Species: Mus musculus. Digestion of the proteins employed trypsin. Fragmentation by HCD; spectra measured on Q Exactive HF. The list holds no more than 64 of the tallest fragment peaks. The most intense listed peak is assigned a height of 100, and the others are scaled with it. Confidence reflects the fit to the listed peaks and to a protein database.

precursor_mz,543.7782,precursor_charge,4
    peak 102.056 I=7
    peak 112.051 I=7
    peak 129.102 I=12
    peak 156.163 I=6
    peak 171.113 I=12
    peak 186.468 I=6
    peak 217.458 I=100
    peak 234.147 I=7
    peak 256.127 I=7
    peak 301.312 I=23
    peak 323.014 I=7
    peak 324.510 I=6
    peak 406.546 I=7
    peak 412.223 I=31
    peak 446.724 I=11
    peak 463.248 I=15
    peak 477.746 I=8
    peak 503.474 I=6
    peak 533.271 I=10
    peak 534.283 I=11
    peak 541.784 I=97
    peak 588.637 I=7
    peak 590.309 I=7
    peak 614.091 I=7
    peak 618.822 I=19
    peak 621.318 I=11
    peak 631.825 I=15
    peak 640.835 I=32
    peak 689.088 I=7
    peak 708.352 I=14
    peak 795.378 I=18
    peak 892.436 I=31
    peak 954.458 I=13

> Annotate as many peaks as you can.
imm. E (102.056) | y1-H2O (129.102) | y2 (234.147) | y9++ (446.724) | y4 (463.248) | b9++ (477.746) | b10-NH3++ (533.271) | y5 (534.283) | b10++ (541.784) | b11++ (590.309) | y6 (621.318) | b12-H2O++ (631.825) | b12++ (640.835) | y7 (708.352) | y8 (795.378) | y9 (892.436)

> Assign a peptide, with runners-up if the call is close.
* KPETEAARAQPTPSSSATQSK: 99%

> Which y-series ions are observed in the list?
y2, y4, y5, y6, y7, y8 and y9.

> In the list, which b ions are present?
b9, b10, b11 and b12.

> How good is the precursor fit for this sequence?
A theoretical m/z of 543.7777 puts the error at +0.9 ppm.